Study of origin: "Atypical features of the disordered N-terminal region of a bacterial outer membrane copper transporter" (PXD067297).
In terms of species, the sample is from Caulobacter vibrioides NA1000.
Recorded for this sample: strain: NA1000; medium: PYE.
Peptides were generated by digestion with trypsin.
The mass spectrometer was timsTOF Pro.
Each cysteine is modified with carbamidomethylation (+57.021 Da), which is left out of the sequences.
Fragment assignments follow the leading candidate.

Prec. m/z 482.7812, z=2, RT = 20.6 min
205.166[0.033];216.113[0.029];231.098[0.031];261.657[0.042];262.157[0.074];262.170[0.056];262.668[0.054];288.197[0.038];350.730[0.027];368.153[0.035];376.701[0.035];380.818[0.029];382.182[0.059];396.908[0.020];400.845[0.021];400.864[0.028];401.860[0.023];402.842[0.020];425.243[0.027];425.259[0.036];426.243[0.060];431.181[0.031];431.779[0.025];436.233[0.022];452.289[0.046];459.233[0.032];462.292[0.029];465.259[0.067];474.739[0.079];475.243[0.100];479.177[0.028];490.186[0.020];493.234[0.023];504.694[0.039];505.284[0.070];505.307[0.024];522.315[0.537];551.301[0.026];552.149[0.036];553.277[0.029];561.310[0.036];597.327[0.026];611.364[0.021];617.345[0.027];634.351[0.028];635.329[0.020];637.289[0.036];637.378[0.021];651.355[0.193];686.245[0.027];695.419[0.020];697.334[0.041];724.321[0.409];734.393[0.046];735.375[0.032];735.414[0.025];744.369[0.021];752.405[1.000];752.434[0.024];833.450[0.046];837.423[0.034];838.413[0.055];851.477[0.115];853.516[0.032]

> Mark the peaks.
425.26 → y3
522.32 → y4
261.66 → y4++
651.36 → y5
752.41 → y6
376.70 → y6++
851.48 → y7
426.24 → y7++
505.28 → y4-NH3
734.39 → y6-H2O
735.38 → y6-NH3
833.45 → y7-H2O
425.24 → b4-H2O
231.10 → internal TQ(+0.98)

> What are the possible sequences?
LVTQ(+0.98)PHIR
Match probability: 0.99

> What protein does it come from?
Uroporphyrinogen decarboxylase (hemE, B8GW41), residues 224 to 231.

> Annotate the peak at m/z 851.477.
m/z 851.477 is labelled y7, which refers to the last 7 residues (VTQPHIR), charge 1+.

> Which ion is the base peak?
You are looking at y6 at m/z 752.405, which corresponds to the last 6 residues (TQPHIR), charge 1+.

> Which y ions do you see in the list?
y3, y4, y5, y6 and y7.